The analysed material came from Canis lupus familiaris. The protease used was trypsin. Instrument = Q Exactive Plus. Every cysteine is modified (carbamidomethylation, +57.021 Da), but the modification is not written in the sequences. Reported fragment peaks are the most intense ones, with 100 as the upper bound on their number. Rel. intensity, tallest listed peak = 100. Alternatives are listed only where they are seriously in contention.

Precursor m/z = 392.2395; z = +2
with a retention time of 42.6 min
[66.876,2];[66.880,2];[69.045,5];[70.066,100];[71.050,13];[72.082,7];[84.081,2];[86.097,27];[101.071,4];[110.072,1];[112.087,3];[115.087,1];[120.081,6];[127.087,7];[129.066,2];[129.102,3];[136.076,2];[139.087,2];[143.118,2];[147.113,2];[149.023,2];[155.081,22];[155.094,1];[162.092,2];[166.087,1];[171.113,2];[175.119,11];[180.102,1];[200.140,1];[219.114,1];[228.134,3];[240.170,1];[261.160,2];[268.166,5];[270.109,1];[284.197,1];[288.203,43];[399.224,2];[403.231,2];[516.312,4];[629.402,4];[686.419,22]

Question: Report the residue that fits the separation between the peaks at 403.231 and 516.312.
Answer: Delta = 113.081; match: leucine or isoleucine (L/I) (residue mass 113.084).

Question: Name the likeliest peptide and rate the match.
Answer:
- PGLLDLR [0.99]

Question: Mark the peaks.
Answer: [(70.066, "imm P"), (86.097, "imm L/I"), (112.087, "imm R-NH3"), (127.087, "a2"), (143.118, "int GL-CO"), (155.081, "b2"), (171.113, "int GL"), (175.119, "y1"), (240.170, "a3"), (268.166, "b3"), (284.197, "int GLL"), (288.203, "y2"), (399.224, "int GLLD"), (403.231, "y3"), (516.312, "y4"), (629.402, "y5"), (686.419, "y6")]

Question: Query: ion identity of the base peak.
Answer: m/z 70.066 = imm P; the immonium ion of proline.

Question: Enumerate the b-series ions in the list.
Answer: b2 and b3.

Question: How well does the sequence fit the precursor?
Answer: The calculated m/z comes out at 392.2398, for an error of -0.8 ppm.

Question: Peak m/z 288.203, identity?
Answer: m/z 288.203 is labelled y2, which refers to the last 2 residues (LR), charge 1+.